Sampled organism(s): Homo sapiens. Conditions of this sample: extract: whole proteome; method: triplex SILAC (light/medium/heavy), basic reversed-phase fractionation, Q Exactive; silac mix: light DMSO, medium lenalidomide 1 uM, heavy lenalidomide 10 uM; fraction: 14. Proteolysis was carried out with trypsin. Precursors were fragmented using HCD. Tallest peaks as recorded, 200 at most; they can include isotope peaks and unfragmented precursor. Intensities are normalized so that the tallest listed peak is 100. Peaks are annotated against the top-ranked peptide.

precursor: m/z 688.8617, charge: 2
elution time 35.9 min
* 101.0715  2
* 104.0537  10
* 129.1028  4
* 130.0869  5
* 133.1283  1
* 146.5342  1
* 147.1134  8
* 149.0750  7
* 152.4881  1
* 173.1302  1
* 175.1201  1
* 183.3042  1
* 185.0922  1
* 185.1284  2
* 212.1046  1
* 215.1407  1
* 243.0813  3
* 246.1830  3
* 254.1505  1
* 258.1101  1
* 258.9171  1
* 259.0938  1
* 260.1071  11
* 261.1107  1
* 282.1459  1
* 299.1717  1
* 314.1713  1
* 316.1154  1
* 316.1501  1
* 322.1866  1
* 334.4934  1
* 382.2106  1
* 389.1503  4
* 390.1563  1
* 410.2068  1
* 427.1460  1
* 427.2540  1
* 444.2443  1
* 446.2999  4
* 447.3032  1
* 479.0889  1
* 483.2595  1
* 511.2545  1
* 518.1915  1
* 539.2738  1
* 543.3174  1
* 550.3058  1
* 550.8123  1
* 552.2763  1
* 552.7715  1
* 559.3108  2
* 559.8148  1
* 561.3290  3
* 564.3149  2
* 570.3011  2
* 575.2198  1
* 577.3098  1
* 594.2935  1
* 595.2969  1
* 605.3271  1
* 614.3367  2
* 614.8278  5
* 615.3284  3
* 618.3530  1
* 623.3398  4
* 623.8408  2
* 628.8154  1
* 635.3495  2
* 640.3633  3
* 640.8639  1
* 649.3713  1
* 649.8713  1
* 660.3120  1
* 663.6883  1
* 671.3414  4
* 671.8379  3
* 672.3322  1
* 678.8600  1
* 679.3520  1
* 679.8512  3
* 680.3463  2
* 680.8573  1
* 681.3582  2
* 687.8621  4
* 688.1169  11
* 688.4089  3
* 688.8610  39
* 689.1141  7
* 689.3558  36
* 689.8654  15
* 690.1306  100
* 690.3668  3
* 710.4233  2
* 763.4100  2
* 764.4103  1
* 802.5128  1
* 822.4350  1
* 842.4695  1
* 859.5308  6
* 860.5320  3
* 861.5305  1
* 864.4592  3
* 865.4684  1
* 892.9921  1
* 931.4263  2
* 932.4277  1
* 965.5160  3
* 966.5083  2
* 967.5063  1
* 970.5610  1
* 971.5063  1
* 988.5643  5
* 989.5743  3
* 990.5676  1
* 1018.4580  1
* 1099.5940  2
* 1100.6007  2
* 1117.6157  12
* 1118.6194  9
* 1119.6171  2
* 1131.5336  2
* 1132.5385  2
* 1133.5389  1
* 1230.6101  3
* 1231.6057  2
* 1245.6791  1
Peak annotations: 147.11 [y1 +K] | 246.18 [y2 +V] | 446.30 [y4 +SL] | 561.33 [y5 +D] | 802.51 [y7 +LK] | 859.53 [y8 +G] | 988.56 [y9 +E] | 1117.62 [y10 +E] | 559.31 [y10++] | 1245.68 [y11 +Q] | 623.34 [y11++] | 260.11 [b2 +MQ] | 389.15 [b3 +E] | 518.19 [b4 +E] | 575.22 [b5 +G] | 931.43 [b8 +LKD] | 1018.46 [b9 +S] | 1131.53 [b10 +L] | 1230.61 [b11 +V] | 129.10 [y1-H2O] | 130.09 [y1-NH3] | 543.32 [y5-H2O] | 970.56 [y9-H2O] | 1099.59 [y10-H2O] | 1100.60 [y10-NH3] | 550.31 [y10-H2O++] | 614.34 [y11-H2O++] | 614.83 [y11-NH3++] | 243.08 [b2-NH3] | 679.85 [precursor-H2O++] | 688.86 [precursor++] | 258.11 [int(QE)] | 259.09 [int(EE)] | 316.12 [int(EEG)] | 316.15 [int(DSL)] | 444.24 [int(LKDS)] | 101.07 [immonium Q] | 104.05 [immonium M] | 261.11 [b2 isotope] | 390.16 [b3 isotope] | 447.30 [y4 isotope] | 550.81 [y10-H2O++ isotope] | 559.81 [y10++ isotope] | 615.33 [y11-NH3++ isotope] | 623.84 [y11++ isotope] | 860.53 [y8 isotope] | 861.53 [y8 2nd isotope] | 932.43 [b8 isotope] | 989.57 [y9 isotope] | 1118.62 [y10 isotope] | 1119.62 [y10 2nd isotope] | 1132.54 [b10 isotope] | 1133.54 [b10 2nd isotope] | 1231.61 [b11 isotope]
Top candidate: MQEEGLKDSLVK
Reliability: secure, 99%
Runners-up: none
PTMs: none
Elemental formula: C58H101N15O21S
Calculated monoisotopic mass: 1375.7017 Da
Intensity explained: 42%
Bond coverage: 10 of 11
From protein: Ras-related protein Rab-44 (RAB44, Q7Z6P3)
Precursor neutral mass: 1375.709 Da